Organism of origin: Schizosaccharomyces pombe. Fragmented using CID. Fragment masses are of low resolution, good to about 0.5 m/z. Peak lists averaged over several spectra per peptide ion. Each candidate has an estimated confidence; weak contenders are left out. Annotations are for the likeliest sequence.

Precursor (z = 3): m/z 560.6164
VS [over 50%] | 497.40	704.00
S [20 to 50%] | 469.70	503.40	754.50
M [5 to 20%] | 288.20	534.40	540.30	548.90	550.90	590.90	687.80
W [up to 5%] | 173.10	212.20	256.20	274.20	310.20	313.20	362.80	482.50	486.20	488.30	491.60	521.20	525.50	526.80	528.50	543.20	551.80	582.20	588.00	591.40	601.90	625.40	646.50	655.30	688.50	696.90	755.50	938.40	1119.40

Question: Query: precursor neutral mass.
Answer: Mass (neutral) 1678.827 Da, computed as (m/z − 1.00728) × 3.

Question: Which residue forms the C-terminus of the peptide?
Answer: It is arginine (R).

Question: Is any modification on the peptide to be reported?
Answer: The answer is no.

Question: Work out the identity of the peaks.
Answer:
* 288.20 = y2
* 488.30 = y4
* 625.40 = y5
* 362.80 = y6^2
* 491.60 = y8^2
* 526.80 = y9^2
* 590.90 = y10^2
* 655.30 = y11^2
* 704.00 = y12^2
* 754.50 = y13^2
* 503.40 = y13^3
* 173.10 = b2
* 274.20 = b3
* 497.40 = y13-18^3
* 256.20 = b3-18
* 687.80 = b13-18^2
* 469.70 = y12^3 or b9-18^2

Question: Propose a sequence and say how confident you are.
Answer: TATPEQAQEVHAEIR, 0.99

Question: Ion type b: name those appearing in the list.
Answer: b2 and b3.